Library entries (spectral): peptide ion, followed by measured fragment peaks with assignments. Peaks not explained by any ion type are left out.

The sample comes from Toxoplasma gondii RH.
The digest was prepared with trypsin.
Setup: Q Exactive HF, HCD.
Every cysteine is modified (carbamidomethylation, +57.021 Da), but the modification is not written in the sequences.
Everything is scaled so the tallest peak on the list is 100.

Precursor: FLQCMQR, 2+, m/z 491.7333
(84.045 12) = imm Q-NH3
(86.097 100) = imm L/I
(101.072 18) = imm Q
(104.053 4) = imm M
(112.087 4) = imm R-NH3
(120.081 68) = imm F
(158.093 4) = y_1-NH3
(175.119 18) = y_1
(233.165 28) = a_2
(261.160 4) = b_2
(303.177 4) = y_2
(434.221 6) = y_3
(594.248 18) = y_4
(705.283 9) = y_5-NH3
(722.309 31) = y_5
(835.387 8) = y_6
Chance of being right: 0.99